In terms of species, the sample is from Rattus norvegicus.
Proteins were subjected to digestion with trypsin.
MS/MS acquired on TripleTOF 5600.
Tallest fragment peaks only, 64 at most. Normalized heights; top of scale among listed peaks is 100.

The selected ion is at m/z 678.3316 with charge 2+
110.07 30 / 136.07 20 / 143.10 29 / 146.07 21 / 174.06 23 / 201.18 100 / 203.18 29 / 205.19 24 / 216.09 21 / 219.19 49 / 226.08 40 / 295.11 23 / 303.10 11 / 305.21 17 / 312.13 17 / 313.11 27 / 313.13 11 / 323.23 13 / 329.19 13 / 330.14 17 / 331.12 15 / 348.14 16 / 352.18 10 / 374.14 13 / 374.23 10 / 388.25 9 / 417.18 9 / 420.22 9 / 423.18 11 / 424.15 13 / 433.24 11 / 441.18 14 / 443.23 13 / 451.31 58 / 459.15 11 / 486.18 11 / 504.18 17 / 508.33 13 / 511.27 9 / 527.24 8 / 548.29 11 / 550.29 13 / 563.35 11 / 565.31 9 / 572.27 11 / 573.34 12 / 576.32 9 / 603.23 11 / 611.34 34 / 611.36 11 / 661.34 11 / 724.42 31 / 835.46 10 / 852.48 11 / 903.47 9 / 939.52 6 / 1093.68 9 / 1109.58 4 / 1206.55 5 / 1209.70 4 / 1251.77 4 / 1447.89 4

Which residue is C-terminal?
The residue is lysine (K).

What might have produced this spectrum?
{"[+42.0106]-MENSQLC[+57.0215]K[+304.2054]": 0.99}

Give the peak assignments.
y1: 451.31
y2: 611.34
y3: 724.42
b1: 174.06
b4: 504.18
y4: 852.48
b2: 303.10
y4-NH3: 835.46
y5: 939.52

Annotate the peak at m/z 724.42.
It is y3 at m/z 724.42: the last 3 residues (LCK), charge 1+.

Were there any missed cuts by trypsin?
Zero.

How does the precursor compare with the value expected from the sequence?
Calculated m/z: 678.3337; error: -3.0 ppm.

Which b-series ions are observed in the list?
b1, b2 and b4.